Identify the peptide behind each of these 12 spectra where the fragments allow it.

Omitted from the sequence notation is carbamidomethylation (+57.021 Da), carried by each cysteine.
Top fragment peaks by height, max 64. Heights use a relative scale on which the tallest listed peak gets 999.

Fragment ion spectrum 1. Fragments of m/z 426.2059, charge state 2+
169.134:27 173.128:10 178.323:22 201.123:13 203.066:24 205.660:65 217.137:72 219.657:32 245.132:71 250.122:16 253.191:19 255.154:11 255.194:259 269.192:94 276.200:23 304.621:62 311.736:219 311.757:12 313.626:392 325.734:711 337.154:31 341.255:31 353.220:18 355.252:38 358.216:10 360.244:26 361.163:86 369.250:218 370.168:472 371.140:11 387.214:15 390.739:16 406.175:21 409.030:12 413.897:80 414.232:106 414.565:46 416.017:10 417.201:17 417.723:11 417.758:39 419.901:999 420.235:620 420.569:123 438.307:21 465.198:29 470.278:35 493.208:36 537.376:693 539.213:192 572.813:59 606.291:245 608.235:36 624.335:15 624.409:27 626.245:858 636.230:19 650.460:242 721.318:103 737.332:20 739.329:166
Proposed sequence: no confident match

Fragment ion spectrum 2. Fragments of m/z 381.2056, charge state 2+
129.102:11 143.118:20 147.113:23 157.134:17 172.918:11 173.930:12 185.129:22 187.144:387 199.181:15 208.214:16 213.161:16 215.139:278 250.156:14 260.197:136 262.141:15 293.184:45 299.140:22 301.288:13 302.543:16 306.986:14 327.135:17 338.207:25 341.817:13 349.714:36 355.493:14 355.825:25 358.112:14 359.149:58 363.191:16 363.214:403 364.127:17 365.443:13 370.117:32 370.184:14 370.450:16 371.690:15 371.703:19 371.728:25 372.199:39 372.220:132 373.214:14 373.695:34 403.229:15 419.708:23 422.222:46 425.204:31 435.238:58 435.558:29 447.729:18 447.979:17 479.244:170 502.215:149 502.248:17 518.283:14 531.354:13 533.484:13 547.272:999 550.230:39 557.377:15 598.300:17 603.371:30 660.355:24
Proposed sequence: no reliable match

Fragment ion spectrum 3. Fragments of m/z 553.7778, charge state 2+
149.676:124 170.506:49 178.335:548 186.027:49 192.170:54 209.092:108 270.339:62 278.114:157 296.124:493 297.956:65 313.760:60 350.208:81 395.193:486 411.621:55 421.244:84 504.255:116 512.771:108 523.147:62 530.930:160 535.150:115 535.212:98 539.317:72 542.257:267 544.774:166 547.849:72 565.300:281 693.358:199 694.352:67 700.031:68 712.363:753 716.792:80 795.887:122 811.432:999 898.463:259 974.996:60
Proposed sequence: LNDAQVGDFK 45%
Peak identities: 565.30 y5, 693.36 y6, 542.26 b5, 544.77 precursor-H2O++

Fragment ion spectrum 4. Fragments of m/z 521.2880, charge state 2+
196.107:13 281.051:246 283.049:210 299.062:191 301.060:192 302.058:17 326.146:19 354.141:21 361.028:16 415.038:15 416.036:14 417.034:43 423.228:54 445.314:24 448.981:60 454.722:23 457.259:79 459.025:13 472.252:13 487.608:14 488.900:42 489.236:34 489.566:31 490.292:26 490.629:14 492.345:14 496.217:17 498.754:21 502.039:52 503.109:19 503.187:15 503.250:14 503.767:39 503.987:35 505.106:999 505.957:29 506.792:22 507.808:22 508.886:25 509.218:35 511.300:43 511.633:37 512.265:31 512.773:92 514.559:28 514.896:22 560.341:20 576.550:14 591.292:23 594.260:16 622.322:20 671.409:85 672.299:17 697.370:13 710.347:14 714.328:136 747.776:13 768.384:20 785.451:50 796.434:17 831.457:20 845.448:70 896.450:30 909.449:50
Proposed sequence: DTHKDGKIK 55%
Peak identities: 445.31 y4, 560.34 y5, 354.14 b3, 671.41 y6-NH3, 326.15 a3, 512.77 precursor-NH3++

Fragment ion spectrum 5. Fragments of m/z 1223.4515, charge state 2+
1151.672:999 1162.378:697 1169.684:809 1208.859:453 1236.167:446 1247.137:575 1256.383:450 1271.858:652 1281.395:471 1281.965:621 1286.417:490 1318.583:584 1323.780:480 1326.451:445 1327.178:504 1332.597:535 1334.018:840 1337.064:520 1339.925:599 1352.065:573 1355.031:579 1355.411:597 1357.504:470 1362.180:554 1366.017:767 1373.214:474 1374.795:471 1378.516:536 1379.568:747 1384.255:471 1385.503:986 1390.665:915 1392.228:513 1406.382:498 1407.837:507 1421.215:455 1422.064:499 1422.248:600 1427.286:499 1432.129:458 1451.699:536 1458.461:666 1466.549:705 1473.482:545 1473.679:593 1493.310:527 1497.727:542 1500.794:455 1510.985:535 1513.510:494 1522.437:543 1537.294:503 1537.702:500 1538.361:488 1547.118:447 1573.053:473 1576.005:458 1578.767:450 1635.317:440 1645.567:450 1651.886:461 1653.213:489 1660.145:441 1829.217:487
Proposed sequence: no reliable match

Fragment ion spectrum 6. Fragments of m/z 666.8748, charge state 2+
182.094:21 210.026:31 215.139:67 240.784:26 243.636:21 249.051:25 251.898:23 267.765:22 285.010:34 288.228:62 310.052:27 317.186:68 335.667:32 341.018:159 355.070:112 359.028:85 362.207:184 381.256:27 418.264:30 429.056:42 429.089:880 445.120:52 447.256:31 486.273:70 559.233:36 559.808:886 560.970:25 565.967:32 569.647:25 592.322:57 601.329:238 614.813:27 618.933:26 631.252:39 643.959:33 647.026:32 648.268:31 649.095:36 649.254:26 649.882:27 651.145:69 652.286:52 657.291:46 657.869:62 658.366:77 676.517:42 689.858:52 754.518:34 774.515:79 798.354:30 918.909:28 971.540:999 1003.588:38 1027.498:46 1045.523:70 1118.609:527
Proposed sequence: TLFPEDVLSIAK 30%
Peak identities: 418.26 y4, 971.54 y9, 486.27 y9++, 1118.61 y10, 559.81 y10++, 215.14 b2, 362.21 b3, 657.87 precursor-H2O++, 658.37 precursor-NH3++

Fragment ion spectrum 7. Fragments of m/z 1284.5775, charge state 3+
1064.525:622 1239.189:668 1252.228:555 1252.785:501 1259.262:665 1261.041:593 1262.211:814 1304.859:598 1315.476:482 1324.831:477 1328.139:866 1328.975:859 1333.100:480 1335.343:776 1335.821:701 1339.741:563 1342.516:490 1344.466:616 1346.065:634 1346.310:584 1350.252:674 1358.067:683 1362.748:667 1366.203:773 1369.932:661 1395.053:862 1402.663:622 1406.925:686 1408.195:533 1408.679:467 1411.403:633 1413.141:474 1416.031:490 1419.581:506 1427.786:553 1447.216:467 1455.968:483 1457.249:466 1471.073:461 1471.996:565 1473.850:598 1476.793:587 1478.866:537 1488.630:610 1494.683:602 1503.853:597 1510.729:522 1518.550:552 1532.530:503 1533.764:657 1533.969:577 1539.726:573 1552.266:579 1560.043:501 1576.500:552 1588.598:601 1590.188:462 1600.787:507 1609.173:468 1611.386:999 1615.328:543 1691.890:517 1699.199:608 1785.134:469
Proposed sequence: no reliable match

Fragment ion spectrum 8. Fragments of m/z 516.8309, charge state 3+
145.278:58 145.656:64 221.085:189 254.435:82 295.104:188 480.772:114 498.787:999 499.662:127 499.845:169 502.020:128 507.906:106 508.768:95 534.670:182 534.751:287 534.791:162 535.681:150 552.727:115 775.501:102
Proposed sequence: no peptide assigned

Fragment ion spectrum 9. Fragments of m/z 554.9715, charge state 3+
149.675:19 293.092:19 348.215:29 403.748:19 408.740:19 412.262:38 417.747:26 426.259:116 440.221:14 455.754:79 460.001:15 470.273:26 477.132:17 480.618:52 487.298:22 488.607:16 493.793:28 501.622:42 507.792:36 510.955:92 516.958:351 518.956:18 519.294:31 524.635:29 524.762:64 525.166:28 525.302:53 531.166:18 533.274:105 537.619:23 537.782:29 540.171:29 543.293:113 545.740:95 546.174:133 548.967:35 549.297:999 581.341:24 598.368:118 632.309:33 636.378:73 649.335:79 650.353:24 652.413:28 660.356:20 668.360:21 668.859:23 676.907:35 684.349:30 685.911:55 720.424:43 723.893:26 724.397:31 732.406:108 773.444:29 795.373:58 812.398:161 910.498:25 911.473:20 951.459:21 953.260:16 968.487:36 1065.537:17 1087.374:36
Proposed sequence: not identified

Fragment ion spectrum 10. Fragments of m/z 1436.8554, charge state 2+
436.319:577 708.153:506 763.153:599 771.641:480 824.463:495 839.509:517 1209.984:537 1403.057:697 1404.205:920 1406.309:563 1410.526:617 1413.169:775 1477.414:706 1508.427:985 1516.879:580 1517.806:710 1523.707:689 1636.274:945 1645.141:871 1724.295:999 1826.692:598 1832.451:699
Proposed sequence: no reliable match

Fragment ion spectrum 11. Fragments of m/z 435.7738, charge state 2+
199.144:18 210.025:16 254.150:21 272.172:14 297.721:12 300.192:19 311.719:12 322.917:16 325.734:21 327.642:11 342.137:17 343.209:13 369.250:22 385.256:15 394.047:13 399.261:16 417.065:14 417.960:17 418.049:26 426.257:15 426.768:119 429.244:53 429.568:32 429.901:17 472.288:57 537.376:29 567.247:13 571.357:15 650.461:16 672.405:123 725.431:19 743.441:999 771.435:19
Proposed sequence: no peptide assigned

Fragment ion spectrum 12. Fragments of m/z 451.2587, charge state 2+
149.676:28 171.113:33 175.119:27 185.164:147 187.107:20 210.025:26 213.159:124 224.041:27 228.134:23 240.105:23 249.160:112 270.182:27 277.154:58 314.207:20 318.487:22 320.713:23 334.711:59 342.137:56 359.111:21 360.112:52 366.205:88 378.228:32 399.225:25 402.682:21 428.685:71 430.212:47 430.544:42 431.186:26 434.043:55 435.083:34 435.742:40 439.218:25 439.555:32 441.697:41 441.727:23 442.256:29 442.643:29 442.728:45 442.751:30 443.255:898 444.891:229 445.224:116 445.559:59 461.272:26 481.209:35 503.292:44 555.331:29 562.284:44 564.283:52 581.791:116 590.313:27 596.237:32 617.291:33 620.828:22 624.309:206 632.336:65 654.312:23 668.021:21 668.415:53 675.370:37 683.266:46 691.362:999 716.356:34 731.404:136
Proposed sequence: no confident match

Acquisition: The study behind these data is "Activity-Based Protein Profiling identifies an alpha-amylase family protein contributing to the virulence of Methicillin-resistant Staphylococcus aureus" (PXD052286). Sample source (organism): Staphylococcus aureus. Conditions of this sample: strain: USA300 JE2; material: cells; medium: tryptic soy agar with 100 mM MgCl2; time: 24 h growth; extract: streptavidin enrichment of probe-labelled proteins. Digested with trypsin. The fragmentation method was CID, and the measurements were made on LTQ Orbitrap.